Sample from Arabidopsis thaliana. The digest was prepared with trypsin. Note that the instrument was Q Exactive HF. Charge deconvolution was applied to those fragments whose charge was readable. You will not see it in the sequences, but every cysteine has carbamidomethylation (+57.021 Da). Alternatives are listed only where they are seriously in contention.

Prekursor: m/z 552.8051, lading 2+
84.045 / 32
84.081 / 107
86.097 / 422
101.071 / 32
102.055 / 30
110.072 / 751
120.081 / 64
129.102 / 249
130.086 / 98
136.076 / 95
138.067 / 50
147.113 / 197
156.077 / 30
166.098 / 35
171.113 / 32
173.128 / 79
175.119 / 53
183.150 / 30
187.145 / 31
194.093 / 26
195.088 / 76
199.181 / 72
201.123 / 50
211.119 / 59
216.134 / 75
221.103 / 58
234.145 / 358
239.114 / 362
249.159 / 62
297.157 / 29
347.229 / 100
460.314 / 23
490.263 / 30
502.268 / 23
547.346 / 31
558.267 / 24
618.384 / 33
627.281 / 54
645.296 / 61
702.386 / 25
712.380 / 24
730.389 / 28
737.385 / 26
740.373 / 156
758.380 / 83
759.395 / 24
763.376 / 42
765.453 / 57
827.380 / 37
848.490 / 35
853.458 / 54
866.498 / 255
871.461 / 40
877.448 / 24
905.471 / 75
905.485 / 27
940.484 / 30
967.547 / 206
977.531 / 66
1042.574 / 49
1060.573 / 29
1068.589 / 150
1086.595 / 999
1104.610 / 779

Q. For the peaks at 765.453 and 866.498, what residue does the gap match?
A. That is a gap of 101.045, so it matches threonine (T) (residue mass 101.048).

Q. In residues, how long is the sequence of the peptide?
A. It contains 10 residues.

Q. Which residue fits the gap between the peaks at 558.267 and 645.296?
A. The two peaks differ by 87.029; this matches serine (S), residue mass 87.032.

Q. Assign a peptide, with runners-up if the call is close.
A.
- HTTFASLLSK | near certain, 99%

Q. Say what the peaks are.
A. y1+ +K = 147.113, y2+ +S = 234.145, y3+ +L = 347.229, y4+ +L = 460.314, y5+ +S = 547.346, y6+ +A = 618.384, y7+ +F = 765.453, y8+ +T = 866.498, y9+ +T = 967.547, b2+ +HT = 239.114, b5+ +TFA = 558.267, b6+ +S = 645.296, b7+ +L = 758.380, b8+ +L = 871.461, y1-H2O+ = 129.102, y1-NH3+ = 130.086, y2-H2O+ = 216.134, y8-H2O+ = 848.490, b2-H2O+ = 221.103, b6-H2O+ = 627.281, b7-H2O+ = 740.373, b8-H2O+ = 853.458, b9-H2O+ = 940.484, a2+ = 211.119, a7+ = 730.389, prec+ = 1104.610, internal-SL-CO = 173.128, internal-SL = 201.123, imm. K-NH3 = 84.081, imm. L/I = 86.097, imm. H = 110.072, imm. F = 120.081

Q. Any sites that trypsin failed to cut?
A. Zero missed sites.

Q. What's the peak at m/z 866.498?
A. The ion at m/z 866.498 is y8+, corresponding to the last 8 residues (TFASLLSK), charge 1+.